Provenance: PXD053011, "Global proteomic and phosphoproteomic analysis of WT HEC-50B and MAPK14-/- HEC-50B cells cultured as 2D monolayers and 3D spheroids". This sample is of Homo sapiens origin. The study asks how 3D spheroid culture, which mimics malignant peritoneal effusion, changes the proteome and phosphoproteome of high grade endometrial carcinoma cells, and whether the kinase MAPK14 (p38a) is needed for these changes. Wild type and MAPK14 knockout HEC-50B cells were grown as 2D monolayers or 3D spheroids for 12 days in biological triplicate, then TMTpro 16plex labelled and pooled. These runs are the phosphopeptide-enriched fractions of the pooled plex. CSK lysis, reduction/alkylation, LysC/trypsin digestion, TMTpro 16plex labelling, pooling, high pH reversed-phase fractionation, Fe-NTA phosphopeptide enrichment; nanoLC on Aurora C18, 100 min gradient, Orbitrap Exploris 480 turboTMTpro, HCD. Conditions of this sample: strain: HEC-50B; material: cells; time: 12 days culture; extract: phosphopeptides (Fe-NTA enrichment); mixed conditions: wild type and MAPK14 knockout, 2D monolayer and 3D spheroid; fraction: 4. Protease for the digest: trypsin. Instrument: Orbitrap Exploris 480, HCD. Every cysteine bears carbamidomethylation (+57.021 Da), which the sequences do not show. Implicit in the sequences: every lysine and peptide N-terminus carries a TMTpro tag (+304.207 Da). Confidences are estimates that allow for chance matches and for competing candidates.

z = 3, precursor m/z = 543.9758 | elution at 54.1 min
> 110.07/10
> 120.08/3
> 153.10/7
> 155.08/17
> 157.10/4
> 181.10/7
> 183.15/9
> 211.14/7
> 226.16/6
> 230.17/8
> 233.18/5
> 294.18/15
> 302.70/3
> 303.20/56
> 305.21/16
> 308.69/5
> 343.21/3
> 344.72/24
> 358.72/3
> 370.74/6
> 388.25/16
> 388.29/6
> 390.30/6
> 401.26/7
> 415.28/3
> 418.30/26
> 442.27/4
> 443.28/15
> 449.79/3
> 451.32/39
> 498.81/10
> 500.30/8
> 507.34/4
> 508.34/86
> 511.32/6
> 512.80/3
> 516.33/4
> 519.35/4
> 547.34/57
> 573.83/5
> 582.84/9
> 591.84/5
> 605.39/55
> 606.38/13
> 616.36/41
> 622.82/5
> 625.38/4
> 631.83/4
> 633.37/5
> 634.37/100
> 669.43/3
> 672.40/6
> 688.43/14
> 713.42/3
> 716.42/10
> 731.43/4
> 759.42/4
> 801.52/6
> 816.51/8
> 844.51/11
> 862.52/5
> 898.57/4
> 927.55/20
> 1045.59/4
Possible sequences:
1) LESPLT(+79.97)PGK [99%]
Molecular formula: C58[13C]14H123N12[15N]4O23P | Monoisotopic mass: 1628.9036 Da | Error: +1.2 ppm | Source protein: Zinc finger protein 609 (ZNF609, O15014) | Taxon: Homo sapiens | Peptide ends: one end was not made by the enzyme
Fragment matches:
> 110.07/10 unassigned
> 120.08/3 unassigned
> 153.10/7 unassigned
> 155.08/17 int PG
> 157.10/4 unassigned
> 181.10/7 unassigned
> 183.15/9 int PL-CO
> 211.14/7 int PL
> 226.16/6 unassigned
> 230.17/8 unassigned
> 233.18/5 unassigned
> 294.18/15 unassigned
> 302.70/3 unassigned
> 303.20/56 y3^2+
> 305.21/16 intact tag
> 308.69/5 unassigned
> 343.21/3 unassigned
> 344.72/24 y4-H3PO4^2+
> 358.72/3 unassigned
> 370.74/6 unassigned
> 388.25/16 unassigned
> 388.29/6 unassigned
> 390.30/6 a1
> 401.26/7 y5-H3PO4^2+
> 415.28/3 unassigned
> 418.30/26 b1
> 442.27/4 unassigned
> 443.28/15 unassigned
> 449.79/3 y6-H3PO4^2+
> 451.32/39 y1
> 498.81/10 unassigned
> 500.30/8 unassigned
> 507.34/4 unassigned
> 508.34/86 y2
> 511.32/6 precursor-H3PO4^3+
> 512.80/3 unassigned
> 516.33/4 unassigned
> 519.35/4 a2
> 547.34/57 b2
> 573.83/5 unassigned
> 582.84/9 unassigned
> 591.84/5 unassigned
> 605.39/55 y3
> 606.38/13 a3
> 616.36/41 b3-H2O
> 622.82/5 unassigned
> 625.38/4 unassigned
> 631.83/4 unassigned
> 633.37/5 unassigned
> 634.37/100 b3
> 669.43/3 unassigned
> 672.40/6 unassigned
> 688.43/14 y4-H3PO4
> 713.42/3 b4-H2O
> 716.42/10 unassigned
> 731.43/4 b4
> 759.42/4 unassigned
> 801.52/6 y5-H3PO4
> 816.51/8 a5
> 844.51/11 b5
> 862.52/5 unassigned
> 898.57/4 y6-H3PO4
> 927.55/20 b6-H3PO4
> 1045.59/4 unassigned